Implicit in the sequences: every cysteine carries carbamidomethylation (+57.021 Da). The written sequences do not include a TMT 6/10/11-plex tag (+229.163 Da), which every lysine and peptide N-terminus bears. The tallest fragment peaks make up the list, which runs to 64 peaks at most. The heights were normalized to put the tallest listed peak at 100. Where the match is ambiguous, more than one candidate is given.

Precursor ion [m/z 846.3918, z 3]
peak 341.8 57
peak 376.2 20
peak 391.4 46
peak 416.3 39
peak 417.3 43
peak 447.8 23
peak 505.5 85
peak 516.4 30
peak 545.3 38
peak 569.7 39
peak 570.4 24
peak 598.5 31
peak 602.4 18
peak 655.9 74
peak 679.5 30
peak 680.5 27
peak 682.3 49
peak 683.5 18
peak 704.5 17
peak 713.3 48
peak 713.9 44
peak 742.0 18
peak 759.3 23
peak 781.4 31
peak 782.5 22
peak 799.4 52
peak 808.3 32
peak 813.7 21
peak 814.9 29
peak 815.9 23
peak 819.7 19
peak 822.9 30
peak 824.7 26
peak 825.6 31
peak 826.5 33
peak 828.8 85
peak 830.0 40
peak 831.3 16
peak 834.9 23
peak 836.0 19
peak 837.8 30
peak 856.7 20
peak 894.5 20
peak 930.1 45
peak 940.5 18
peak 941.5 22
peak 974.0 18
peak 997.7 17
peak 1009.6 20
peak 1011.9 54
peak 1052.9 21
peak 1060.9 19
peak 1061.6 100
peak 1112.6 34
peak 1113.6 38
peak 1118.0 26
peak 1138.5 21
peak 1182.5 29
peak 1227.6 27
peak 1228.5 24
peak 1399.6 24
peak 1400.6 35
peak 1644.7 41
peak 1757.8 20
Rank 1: ADEHVIDQ[+0.9840]GDDGDNFYVIER (confident)
PTMs: deamidation on Q8
Mass error: -0.8 ppm
Intensity explained: 60%
Backbone bonds with an ion: 17 of 19
Protein's organism: Homo sapiens
Measured neutral mass: 2536.154 Da
Order taken from the database: A1-D2, I18-E19
Fragment assignments: y3 at 417.3, y4 at 516.4, y5 at 679.5, y6 at 826.5, y7 at 940.5, y9 at 1112.6, y10 at 1227.6, y12 at 1399.6, y18++ at 1061.6, b2 at 416.3, b3 at 545.3, b4 at 682.3, b4++ at 341.8, b5 at 781.4, b5++ at 391.4, b6 at 894.5, b6++ at 447.8, b7 at 1009.6, b7++ at 505.5, b8 at 1138.5, b8++ at 569.7, b9++ at 598.5, b10++ at 655.9, b11++ at 713.3, b12++ at 742.0, b13++ at 799.4, b14++ at 856.7, b15++ at 930.1, b16++ at 1011.9, b17++ at 1060.9, b19++ at 1182.5, b11-H2O++ at 704.5, b4 isotope at 683.5, y10 isotope at 1228.5

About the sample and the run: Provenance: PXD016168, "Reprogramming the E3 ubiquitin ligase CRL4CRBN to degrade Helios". The sample material stems from Homo sapiens. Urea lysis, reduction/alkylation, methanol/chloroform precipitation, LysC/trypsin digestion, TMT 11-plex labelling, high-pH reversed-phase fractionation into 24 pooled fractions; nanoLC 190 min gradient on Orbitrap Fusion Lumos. Sample conditions: run type: fraction series; strain: Jurkat; material: cells; health: T-cell acute lymphoblastic leukemia cell line; time: 4 hours; tmt channels: vehicle (DMSO) x3, ALV1 1 µM, ALV2 1 µM; fraction: 11. Protease for the digest: trypsin. Instrument and fragmentation method: Orbitrap Fusion Lumos, CID. Fragments were measured at unit resolution, so match them within 0.5 m/z.